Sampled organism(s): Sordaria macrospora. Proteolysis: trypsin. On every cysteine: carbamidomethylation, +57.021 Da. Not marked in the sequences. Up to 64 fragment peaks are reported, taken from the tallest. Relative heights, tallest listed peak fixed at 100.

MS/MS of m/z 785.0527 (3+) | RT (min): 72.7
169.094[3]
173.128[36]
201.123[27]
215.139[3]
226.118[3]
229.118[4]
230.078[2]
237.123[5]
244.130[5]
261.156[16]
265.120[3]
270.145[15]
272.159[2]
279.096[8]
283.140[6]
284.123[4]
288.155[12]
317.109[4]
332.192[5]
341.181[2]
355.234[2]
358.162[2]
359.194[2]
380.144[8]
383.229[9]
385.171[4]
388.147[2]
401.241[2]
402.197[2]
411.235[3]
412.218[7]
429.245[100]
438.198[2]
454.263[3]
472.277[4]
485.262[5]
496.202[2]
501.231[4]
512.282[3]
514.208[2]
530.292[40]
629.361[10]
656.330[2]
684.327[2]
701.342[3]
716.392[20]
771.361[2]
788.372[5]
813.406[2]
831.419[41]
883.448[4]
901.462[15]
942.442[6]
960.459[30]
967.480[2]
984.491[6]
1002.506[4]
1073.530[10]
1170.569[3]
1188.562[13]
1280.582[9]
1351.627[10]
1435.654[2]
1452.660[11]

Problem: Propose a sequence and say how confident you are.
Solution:
- SLSLASDNITYDLEDSVTPANK (high, 99%)

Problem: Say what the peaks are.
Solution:
173.128 a2
201.123 b2
215.139 internal-IT
229.118 internal-DL
230.078 internal-DN
237.123 internal-TY-28
244.130 y2-17
261.156 y2
265.120 internal-TY
270.145 b3-18
272.159 internal-SLA
279.096 internal-YD
283.140 internal-PAN
288.155 b3
317.109 internal-SDN
332.192 y3
358.162 internal-DLE
359.194 internal-SLAS
380.144 internal-TYD
383.229 b4-18
388.147 internal-ASDN
401.241 b4
411.235 y4-18
412.218 y4-17
429.245 y4
454.263 b5-18
472.277 b5
512.282 y5-18
530.292 y5
629.361 y6
656.330 b7-18
716.392 y7
771.361 b8-17
788.372 b8
813.406 y8-18
831.419 y8
883.448 b9-18
901.462 b9
942.442 y9-18
960.459 y9
984.491 b10-18
1002.506 b10
1170.569 y11-18
1188.562 y11
1280.582 b12
1351.627 y12
1435.654 y13-17

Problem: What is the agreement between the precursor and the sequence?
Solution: theoretical_mz=785.0517; error=+1.3 ppm.

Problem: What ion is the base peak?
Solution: That peak, m/z 429.245, is y4: the last 4 residues (PANK), charge 1+.